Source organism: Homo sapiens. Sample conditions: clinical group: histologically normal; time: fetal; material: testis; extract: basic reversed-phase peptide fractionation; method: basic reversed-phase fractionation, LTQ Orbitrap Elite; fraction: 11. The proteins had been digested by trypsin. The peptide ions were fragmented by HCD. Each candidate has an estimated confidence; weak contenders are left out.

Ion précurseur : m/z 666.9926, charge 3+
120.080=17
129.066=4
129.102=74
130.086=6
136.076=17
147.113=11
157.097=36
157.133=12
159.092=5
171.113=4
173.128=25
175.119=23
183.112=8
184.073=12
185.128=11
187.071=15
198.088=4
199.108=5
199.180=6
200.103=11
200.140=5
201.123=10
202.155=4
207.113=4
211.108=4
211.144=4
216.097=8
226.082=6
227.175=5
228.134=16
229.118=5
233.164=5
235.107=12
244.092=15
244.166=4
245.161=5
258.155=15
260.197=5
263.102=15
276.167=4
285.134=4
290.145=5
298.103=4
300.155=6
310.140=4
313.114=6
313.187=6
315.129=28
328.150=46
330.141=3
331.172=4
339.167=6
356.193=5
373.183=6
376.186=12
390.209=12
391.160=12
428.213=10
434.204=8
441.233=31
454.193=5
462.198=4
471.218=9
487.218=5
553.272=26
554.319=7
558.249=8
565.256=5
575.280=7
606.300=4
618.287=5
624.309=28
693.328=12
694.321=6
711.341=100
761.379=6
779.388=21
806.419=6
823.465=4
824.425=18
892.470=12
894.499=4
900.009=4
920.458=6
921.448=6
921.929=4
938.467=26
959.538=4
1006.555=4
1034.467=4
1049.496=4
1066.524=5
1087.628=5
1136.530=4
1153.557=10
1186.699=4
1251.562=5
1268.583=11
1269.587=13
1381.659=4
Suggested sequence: [+43.0058]-LAQDFLDSQNLSAYNTR
P(correct): 99%
Mods: carbamylation on the N-terminus
Calculated mass: 1997.9443 Da
Cleavages seen: 16 of 16
From protein: Dipeptidyl peptidase 3 (DPP3, Q9NY33)
Taxon: Homo sapiens
What each peak is: [(120.08, "immonium F"), (129.10, "a1"), (136.08, "immonium Y"), (157.10, "b1"), (173.13, "int LS-CO"), (175.12, "y1"), (183.11, "int LS-H2O"), (198.09, "int SQ-H2O"), (200.10, "int AQ"), (200.14, "a2"), (201.12, "int LS"), (207.11, "int AY-CO"), (216.10, "int SQ"), (228.13, "b2"), (229.12, "int LD"), (235.11, "int AY"), (244.09, "int QD"), (258.16, "y2-H2O"), (263.10, "int DF"), (276.17, "y2"), (315.13, "int AQD"), (330.14, "int SQN"), (339.17, "b3-NH3"), (356.19, "b3"), (373.18, "y3-NH3"), (376.19, "int DFL"), (390.21, "y3"), (391.16, "int QDF"), (454.19, "b4-NH3"), (462.20, "int AQDF"), (471.22, "b4"), (553.27, "y4"), (606.30, "y5-H2O"), (618.29, "b5"), (624.31, "y5"), (693.33, "y6-H2O"), (711.34, "y6"), (806.42, "y7-H2O"), (824.43, "y7"), (920.46, "y8-H2O"), (921.45, "y8-NH3"), (921.93, "y16^2"), (938.47, "y8"), (1049.50, "y9-NH3"), (1066.52, "y9"), (1136.53, "y10-NH3"), (1153.56, "y10"), (1251.56, "y11-NH3"), (1268.58, "y11"), (1269.59, "y11 iso1"), (1381.66, "y12")]